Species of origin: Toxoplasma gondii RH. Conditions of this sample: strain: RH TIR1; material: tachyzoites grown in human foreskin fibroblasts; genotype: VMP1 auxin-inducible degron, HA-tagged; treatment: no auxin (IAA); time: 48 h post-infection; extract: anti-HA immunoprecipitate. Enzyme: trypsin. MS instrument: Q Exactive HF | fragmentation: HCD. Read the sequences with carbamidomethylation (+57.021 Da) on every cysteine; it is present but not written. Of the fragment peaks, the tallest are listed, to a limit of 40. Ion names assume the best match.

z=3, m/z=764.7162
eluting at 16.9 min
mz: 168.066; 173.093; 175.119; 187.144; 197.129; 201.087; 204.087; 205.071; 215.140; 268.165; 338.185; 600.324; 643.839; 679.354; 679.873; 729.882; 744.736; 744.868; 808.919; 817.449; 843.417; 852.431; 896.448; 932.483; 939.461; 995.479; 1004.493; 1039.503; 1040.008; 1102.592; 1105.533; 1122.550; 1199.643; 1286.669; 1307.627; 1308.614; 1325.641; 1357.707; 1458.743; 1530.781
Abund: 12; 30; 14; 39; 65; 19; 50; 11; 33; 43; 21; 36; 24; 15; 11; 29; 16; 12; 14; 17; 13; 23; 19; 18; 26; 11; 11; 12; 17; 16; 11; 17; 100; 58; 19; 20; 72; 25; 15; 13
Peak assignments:
m/z 173.093: internal TA
m/z 187.144: a2
m/z 197.129: b2-H2O
m/z 201.087: internal AE
m/z 215.140: b2
m/z 268.165: b3-H2O
m/z 600.324: y12(2+)
m/z 643.839: y13(2+)
m/z 679.354: y14(2+)
m/z 729.882: y15(2+)
m/z 808.919: y17(2+)
m/z 817.449: y8
m/z 843.417: y18-H2O(2+)
m/z 852.431: y18(2+)
m/z 932.483: y9
m/z 939.461: y20(2+)
m/z 995.479: y21-NH3(2+)
m/z 1039.503: y22(2+)
m/z 1040.008: y22(2+) iso1
m/z 1102.592: y11
m/z 1199.643: y12
m/z 1286.669: y13
m/z 1357.707: y14
m/z 1458.743: y15
Best candidate: LTAESSSSATASPGIDRPGTTGTK
Probability: 0.90
Mods: none | Formula: C93H158N28O39 | Calculated mass: 2291.1241 Da | Mass error: +1.2 ppm | Intensity explained: 68% | Bond coverage: 11 of 23 | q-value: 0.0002 | Observed mass: 2291.127 Da